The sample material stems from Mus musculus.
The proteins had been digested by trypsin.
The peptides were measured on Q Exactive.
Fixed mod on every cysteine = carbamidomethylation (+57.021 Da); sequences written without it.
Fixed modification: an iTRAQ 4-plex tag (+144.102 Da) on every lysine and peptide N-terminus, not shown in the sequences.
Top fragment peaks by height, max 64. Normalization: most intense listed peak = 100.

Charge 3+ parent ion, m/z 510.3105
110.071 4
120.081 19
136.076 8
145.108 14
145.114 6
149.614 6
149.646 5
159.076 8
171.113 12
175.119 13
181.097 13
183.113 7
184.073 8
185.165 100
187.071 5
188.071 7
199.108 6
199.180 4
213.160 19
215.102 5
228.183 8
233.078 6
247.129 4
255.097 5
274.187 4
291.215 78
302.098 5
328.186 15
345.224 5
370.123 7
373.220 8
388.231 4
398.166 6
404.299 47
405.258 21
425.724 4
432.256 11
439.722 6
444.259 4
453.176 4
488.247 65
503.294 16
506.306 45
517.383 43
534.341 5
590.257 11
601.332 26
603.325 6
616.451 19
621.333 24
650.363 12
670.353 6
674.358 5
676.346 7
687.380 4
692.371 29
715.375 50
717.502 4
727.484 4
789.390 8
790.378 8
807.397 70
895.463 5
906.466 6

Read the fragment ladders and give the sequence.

Neutral precursor mass: 1527.910 Da, from m/z 510.3105 at charge 3+.

y series, reading in from the C-terminus, initial value water plus a proton (19.018):
y1 291.215: +272.197 = K(+144.10)
y2 404.299: +113.084 = L/I
y3 517.383: +113.084 = L/I
y4 616.451: +99.068 = V
y5 717.502: +101.051 = T
From the final y ion to the whole peptide (MH+): 811.41 = residues left unassigned

In the b series, reading runs from the N-terminus and begins at a proton (1.007):
b2 373.220: +372.213 = tentatively D + L/I, or E + V, or M + P, after taking off the terminal +144.10, order unknown
b3 488.247: +115.027 = D
b4 601.332: +113.085 = L/I
b5 715.375: +114.043 = N

From b 715.375, y 717.502 and the neutral mass: 97.05 = P

The steps fix (372.213 Da)DLNPTVLLK, where a mass stands for residues that they leave open. L = Leu or Ile.

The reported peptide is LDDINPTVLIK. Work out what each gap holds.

372.213 = (itraq4)-LD (calculated 372.213)
Calculated mass 1527.912 Da; observed 1527.910 Da.

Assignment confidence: 0.99
Peak annotations: 145.108 cleaved tag | 274.187 y1-17 | 291.215 y1 | 345.224 a2 | 373.220 b2 | 404.299 y2 | 488.247 b3 | 517.383 y3 | 601.332 b4 | 616.451 y4 | 687.380 a5 | 715.375 b5 | 717.502 y5 | 895.463 b7-18